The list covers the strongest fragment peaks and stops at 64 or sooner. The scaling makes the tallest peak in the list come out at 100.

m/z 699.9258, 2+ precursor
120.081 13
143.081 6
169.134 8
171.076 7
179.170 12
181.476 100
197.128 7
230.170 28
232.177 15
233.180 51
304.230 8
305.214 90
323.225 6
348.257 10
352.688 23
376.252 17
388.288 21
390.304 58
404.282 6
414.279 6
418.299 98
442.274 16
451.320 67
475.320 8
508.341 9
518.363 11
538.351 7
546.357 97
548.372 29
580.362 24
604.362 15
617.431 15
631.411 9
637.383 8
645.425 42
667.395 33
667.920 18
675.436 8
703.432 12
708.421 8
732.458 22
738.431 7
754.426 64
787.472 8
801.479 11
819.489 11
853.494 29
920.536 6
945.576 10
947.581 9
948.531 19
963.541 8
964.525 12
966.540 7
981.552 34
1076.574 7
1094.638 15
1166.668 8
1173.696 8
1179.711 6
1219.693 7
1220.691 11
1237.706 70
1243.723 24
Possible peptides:
* (tmtpro)-IQVSSEK(tmtpro)	secure
Error: -0.3 ppm | Explained intensity: 52% | Precursor neutral mass: 1397.837 Da | Residues whose order the peaks leave open: none
Assigned peaks: {"b1+": 418.30, "b2+": 546.36, "tag ion": 305.21, "y1+": 451.32, "y4+": 754.43, "a1+": 390.30, "b3+": 645.43, "y6+": 981.55, "y3+": 667.40, "y5+": 853.49, "y2+": 580.36, "b4+": 732.46, "b6+": 948.53, "a3+": 617.43, "y6-NH3+": 964.53, "a2+": 518.36, "b5-H2O+": 801.48, "b5+": 819.49, "y6-H2O+": 963.54, "a6+": 920.54}

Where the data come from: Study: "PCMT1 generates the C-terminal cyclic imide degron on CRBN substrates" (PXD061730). Species in the dataset: Homo sapiens and Mus musculus. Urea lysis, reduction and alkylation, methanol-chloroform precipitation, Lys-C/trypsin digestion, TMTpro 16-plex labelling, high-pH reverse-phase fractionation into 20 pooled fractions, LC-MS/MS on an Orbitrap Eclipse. The sample: run type: fraction series; material: hippocampus; tmt channels: wild type and Crbn knockout mice (4 each); fraction: 10. Proteolytic enzyme: trypsin. Spectra were recorded on Orbitrap Eclipse using HCD fragmentation.